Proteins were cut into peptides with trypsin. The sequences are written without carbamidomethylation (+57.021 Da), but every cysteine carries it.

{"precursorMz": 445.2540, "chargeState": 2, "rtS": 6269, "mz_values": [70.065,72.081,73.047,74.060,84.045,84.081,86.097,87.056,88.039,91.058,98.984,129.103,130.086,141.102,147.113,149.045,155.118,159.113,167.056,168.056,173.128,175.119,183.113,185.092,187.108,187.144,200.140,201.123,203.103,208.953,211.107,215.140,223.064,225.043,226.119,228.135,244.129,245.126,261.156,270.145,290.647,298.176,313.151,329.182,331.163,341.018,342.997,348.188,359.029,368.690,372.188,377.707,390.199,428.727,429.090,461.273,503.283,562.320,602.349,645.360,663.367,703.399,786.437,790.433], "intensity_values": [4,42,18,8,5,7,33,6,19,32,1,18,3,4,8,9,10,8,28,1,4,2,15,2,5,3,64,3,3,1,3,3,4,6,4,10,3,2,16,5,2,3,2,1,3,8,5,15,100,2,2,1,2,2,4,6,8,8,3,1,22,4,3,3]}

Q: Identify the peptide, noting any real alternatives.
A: VSTVLENK
How sure: 0.99

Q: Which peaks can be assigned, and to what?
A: 72.08 (V immonium) | 74.06 (T immonium) | 84.05 (E-H2O immonium) | 84.08 (K-NH3 immonium) | 86.10 (L/I immonium) | 87.06 (N immonium) | 129.10 (y1-H2O) | 130.09 (y1-NH3) | 147.11 (y1) | 159.11 (a2) | 187.11 (b2) | 244.13 (y2-NH3) | 261.16 (y2) | 270.15 (b3-H2O) | 372.19 (y3-H2O) | 390.20 (y3) | 503.28 (y4) | 602.35 (y5) | 703.40 (y6) | 790.43 (y7)

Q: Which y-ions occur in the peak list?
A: y1, y2, y3, y4, y5, y6 and y7.

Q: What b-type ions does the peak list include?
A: b2.

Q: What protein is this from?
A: Flagellar motor switch protein FliG (fliG, O25119, Helicobacter pylori), residues 187 to 194.